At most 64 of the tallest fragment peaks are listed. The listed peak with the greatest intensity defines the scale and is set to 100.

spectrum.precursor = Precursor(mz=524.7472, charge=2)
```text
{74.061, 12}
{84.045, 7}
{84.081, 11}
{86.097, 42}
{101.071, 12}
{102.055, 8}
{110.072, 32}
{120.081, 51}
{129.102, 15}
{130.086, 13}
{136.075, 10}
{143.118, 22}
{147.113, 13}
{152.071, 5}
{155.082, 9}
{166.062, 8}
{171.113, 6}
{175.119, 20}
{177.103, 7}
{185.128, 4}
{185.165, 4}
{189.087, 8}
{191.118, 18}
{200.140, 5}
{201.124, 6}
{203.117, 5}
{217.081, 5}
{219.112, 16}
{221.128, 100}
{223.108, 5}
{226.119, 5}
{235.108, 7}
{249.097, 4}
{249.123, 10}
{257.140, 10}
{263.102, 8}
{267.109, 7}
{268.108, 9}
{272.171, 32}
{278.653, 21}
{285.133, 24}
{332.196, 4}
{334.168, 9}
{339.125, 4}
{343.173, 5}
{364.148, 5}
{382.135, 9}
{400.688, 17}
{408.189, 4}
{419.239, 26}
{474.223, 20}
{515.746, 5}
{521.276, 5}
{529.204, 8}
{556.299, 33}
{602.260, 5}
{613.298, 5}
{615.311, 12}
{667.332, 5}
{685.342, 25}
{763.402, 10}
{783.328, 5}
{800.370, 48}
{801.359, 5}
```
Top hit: TFDEHFPR, very high, 99%
Mods: none; Elemental formula: C48H65N13O14; Precursor error: +2.3 ppm; Intensity explained: 63%; Cleavages seen: 7 of 7; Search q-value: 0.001; Source protein: Serine/threonine-protein phosphatase Pgam5, mitochondrial (pgam-5, Q09422); Protein positions: 46-53; Taxon: Caenorhabditis elegans; Observed mass: 1047.480 Da; Stretches of unproven order: none
Peaks accounted for: 175.119 -> y1; 272.171 -> y2; 419.239 -> y3; 556.299 -> y4; 278.653 -> y4(2+); 685.342 -> y5; 343.173 -> y5(2+); 800.370 -> y6; 400.688 -> y6(2+); 474.223 -> y7(2+); 249.123 -> b2; 364.148 -> b3; 667.332 -> y5-H2O; 334.168 -> y5-H2O(2+); 74.061 -> a1; 221.128 -> a2; 235.108 -> internal FD-CO; 249.097 -> internal EH-H2O; 257.140 -> internal HF-CO; 263.102 -> internal FD; 267.109 -> internal EH; 285.133 -> internal HF; 382.135 -> internal DEH; 529.204 -> internal FDEH; 84.045 -> E-H2O immonium; 102.055 -> E immonium; 110.072 -> H immonium; 120.081 -> F immonium

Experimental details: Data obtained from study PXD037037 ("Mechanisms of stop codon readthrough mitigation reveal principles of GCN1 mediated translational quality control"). The study covers Caenorhabditis elegans and Homo sapiens. Proteins were digested with trypsin. The spectra come from Q Exactive HF, and fragmentation was by HCD.